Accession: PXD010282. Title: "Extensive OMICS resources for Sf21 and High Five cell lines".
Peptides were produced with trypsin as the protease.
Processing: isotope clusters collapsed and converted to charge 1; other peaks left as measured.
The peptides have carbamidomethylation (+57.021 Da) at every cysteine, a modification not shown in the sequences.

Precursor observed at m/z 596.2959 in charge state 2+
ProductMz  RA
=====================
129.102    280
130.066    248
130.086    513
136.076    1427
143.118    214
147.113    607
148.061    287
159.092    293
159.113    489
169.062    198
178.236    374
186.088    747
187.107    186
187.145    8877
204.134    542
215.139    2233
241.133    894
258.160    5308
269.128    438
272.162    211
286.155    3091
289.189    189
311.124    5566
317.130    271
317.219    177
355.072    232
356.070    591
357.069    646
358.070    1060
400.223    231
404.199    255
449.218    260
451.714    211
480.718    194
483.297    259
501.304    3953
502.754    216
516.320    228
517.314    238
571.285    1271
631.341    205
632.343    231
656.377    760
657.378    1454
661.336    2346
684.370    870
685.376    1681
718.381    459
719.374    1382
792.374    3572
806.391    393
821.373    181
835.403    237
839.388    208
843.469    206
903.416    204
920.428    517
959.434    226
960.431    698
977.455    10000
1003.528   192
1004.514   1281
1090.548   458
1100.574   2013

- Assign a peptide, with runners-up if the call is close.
  - TLGQMCPGSLK (confident, 99%)

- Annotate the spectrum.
  y(9) = 977.455, a(2) = 187.145, y(5) = 501.304, y(7) = 792.374, y(6) = 661.336, b(2) = 215.139, internal GQ = 186.088, y(9)-NH3 = 960.431, y(1) = 147.113, y(8) = 920.428, y(1)-NH3 = 130.086, y(10) = 1090.548, y(1)-H2O = 129.102, internal GQM = 317.130, y(5)-H2O = 483.297, b(4) = 400.223, y(9)-H2O = 959.434, b(3) = 272.162, y(8)-H2O^2+ = 451.714, y(8)-NH3 = 903.416, y(9)-NH3^2+ = 480.718

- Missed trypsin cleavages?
  The peptide contains none.

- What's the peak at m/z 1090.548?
  Identity of m/z 1090.548: y(10) - the last 10 residues (LGQMCPGSLK), charge 1+.

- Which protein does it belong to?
  3-hydroxyisobutyryl-CoA hydrolase, mitochondrial (LOC113501448, A0A7E5WCM0, Trichoplusia ni), residues 273 to 283.

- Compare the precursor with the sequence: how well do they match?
  The calculated value is m/z 596.2967, and the resulting error is -1.3 ppm.